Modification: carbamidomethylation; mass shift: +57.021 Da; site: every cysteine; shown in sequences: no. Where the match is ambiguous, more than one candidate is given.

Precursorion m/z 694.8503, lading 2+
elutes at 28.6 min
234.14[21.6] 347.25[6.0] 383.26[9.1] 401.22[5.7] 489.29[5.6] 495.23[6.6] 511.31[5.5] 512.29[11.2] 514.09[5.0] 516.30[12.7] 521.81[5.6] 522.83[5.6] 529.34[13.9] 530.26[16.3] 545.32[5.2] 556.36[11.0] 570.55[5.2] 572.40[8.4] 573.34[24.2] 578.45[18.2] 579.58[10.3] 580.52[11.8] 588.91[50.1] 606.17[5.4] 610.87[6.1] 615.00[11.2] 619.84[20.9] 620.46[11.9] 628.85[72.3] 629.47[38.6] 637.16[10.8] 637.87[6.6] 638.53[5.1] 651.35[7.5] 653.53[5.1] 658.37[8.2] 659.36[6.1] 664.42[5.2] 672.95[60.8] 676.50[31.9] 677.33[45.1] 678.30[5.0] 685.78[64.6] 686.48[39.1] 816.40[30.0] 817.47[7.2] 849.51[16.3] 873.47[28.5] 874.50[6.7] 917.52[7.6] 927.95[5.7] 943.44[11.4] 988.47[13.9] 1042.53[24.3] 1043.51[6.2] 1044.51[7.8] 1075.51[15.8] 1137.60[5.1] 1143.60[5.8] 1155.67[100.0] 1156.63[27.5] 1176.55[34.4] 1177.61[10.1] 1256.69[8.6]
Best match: LVTSDGKDPEITN
Confidence: 99%
Formula: C58H97N15O24 | Monoisotopic mass: 1387.6831 Da | Matched intensity: 57% | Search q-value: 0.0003 | From protein: Carboxypeptidase M (CPM, P14384) | Protein positions: 100-112 | Order not fixed by the main ion series: K7-E10
Fragment matches:
234.14[21.6][y2] 347.25[6.0][y3] 383.26[9.1][b4-H2O] 401.22[5.7][b4] 489.29[5.6][unassigned] 495.23[6.6][unassigned] 511.31[5.5][unassigned] 512.29[11.2][unassigned] 514.09[5.0][unassigned] 516.30[12.7][b5] 521.81[5.6][b10++] 522.83[5.6][unassigned] 529.34[13.9][y10-H2O++] 530.26[16.3][unassigned] 545.32[5.2][a6] 556.36[11.0][unassigned] 570.55[5.2][unassigned] 572.40[8.4][unassigned] 573.34[24.2][y5 or b6] 578.45[18.2][b11++] 579.58[10.3][unassigned] 580.52[11.8][unassigned] 588.91[50.1][y11++] 606.17[5.4][unassigned] 610.87[6.1][unassigned] 615.00[11.2][unassigned] 619.84[20.9][unassigned] 620.46[11.9][unassigned] 628.85[72.3][b12++] 629.47[38.6][unassigned] 637.16[10.8][unassigned] 637.87[6.6][unassigned] 638.53[5.1][y12++] 651.35[7.5][unassigned] 653.53[5.1][unassigned] 658.37[8.2][unassigned] 659.36[6.1][unassigned] 664.42[5.2][unassigned] 672.95[60.8][unassigned] 676.50[31.9][unassigned] 677.33[45.1][unassigned] 678.30[5.0][unassigned] 685.78[64.6][precursor-H2O++] 686.48[39.1][unassigned] 816.40[30.0][y7] 817.47[7.2][y7 isotope] 849.51[16.3][unassigned] 873.47[28.5][y8] 874.50[6.7][y8 isotope] 917.52[7.6][unassigned] 927.95[5.7][unassigned] 943.44[11.4][unassigned] 988.47[13.9][y9] 1042.53[24.3][b10] 1043.51[6.2][b10 isotope] 1044.51[7.8][unassigned] 1075.51[15.8][y10] 1137.60[5.1][b11-H2O] 1143.60[5.8][unassigned] 1155.67[100.0][b11] 1156.63[27.5][b11 isotope] 1176.55[34.4][y11] 1177.61[10.1][y11 isotope] 1256.69[8.6][b12]

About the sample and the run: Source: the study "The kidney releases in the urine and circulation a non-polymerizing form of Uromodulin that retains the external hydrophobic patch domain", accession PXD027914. Sample origin: Homo sapiens. Proteolysis: chymotrypsin. The fragmentation method was CID. Fragment masses are of low resolution, good to about 0.5 m/z.